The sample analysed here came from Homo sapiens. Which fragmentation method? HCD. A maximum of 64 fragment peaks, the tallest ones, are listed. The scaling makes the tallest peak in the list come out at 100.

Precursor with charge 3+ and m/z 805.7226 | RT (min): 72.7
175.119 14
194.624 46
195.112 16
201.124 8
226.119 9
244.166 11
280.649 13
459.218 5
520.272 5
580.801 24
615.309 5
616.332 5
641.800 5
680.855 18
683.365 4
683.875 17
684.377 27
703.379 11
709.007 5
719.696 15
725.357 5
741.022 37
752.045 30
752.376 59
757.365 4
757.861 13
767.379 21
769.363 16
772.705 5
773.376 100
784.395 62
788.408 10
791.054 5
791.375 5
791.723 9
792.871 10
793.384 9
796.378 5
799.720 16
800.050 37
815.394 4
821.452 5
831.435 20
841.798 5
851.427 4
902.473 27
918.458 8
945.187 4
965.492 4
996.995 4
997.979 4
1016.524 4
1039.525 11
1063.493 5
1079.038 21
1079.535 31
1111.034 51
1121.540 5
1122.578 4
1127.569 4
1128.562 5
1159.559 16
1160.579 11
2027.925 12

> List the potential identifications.
PPPMSAAHQLQAM[Oxidation]HAQSAELQR, 0.90

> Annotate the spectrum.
{"y(1)": 175.12, "b(2)": 195.11, "b(9)^2": 459.22, "y(9)^2": 520.27, "b(12)^2": 615.31, "y(5)": 616.33, "y(6)": 703.38, "y(20)^3": 741.02, "b(14)^2": 757.37, "y(21)^3": 773.38, "precursor-64^3": 784.40, "b(15)^2": 792.87, "precursor-18^3": 799.72, "precursor-17^3": 800.05, "y(7)": 831.44, "y(8)": 902.47, "y(18)^2": 997.00, "y(9)": 1039.53, "y(20)-64^2": 1079.04, "y(20)-64^2 M+1": 1079.54, "y(20)^2": 1111.03, "y(21)-64^2": 1127.57, "y(21)^2": 1159.56}